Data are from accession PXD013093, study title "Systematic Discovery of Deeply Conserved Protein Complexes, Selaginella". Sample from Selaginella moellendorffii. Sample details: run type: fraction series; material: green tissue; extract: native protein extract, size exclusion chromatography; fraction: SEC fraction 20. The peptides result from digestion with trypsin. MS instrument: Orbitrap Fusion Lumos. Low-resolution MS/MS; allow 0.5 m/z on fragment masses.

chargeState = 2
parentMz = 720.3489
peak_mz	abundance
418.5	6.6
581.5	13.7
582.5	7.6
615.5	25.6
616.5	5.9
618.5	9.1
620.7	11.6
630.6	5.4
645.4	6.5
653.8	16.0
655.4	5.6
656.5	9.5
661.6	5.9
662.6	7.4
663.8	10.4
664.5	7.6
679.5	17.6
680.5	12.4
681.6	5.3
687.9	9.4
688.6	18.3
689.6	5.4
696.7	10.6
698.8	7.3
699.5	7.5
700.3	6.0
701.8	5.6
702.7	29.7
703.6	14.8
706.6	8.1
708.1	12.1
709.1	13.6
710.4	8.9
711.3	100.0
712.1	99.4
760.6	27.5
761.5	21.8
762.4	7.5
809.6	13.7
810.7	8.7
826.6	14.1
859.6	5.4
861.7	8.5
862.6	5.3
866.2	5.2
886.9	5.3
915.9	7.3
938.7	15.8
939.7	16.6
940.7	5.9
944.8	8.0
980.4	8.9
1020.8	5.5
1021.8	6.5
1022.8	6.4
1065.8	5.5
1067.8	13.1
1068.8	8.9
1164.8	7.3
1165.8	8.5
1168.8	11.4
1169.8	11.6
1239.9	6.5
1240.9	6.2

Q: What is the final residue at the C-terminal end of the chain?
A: Lysine, symbol K.

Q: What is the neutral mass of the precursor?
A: Applying (m/z − 1.00728) × 2 yields 1438.683 Da.

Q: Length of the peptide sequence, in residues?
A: It has 13 residues.

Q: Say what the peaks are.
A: y4 at 418.5; y5 at 581.5; y11^2+ at 620.7; y6-18 at 662.6; y6 at 680.5; y6 isotope at 681.6; p-18^2+ at 711.3; b7 at 760.6; y7 at 809.6; y7 isotope at 810.7; b8 at 859.6; y8 at 938.7; y9 at 1067.8; y9 isotope at 1068.8; y10 at 1168.8; y11 at 1239.9; y11 isotope at 1240.9

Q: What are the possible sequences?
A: LSATEEEVYEAAK
How sure: 99%
Not ruled out: nothing close

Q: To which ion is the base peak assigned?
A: The ion observed at m/z 711.3 is p-18^2+. It represents the whole peptide after loss of water.

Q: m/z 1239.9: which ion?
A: The annotation at m/z 1239.9 is y11, which stands for the last 11 residues (ATEEEVYEAAK), charge 1+.

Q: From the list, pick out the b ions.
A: b7 and b8.

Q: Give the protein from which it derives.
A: ATP-binding cassette transporter (SmABCB22, D8RT17), residues 464 to 476; it is shared, with other genes numbering 1.